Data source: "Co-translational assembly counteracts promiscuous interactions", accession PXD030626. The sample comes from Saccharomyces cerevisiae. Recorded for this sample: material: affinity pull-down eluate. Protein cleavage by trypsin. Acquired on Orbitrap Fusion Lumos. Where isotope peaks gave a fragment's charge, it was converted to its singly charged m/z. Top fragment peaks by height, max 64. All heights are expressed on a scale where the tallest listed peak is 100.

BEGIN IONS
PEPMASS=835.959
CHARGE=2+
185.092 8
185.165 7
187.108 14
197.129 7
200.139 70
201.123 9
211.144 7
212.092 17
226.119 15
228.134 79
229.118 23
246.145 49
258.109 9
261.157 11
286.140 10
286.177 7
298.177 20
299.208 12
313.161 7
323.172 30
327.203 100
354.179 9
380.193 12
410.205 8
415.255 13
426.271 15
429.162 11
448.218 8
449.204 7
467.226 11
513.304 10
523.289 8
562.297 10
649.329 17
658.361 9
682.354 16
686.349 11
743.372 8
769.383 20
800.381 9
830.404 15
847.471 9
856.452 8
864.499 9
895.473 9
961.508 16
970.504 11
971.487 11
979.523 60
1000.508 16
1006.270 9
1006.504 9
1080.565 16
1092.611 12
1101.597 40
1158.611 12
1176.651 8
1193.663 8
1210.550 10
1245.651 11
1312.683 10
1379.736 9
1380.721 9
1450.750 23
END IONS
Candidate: NLVVSGPPQSLYGLNL
Est. probability: 99%
Molecular formula: C76H123N19O23 | Matched intensity: 60% | Bonds covered: 9 of 15 | Measured neutral mass: 1669.903 Da | Cleavage: one end was not made by the enzyme
Matched peaks:
m/z 187.108: int(VS)
m/z 200.139: a2
m/z 201.123: int(SL)
m/z 226.119: int(PQ)
m/z 228.134: b2
m/z 229.118: y2-NH3
m/z 246.145: y2
m/z 286.177: int(VVS)
m/z 299.208: a3
m/z 323.172: int(PPQ)
m/z 327.203: b3
m/z 380.193: int(GPPQ)
m/z 410.205: int(PPQS)
m/z 426.271: b4
m/z 448.218: int(YGLN)
m/z 513.304: b5
m/z 523.289: int(PPQSL)
m/z 686.349: int(PPQSLY)
m/z 961.508: b10-H2O
m/z 979.523: b10
m/z 1092.611: b11
m/z 1101.597: y10
m/z 1158.611: y11
m/z 1245.651: y12
m/z 1312.683: b13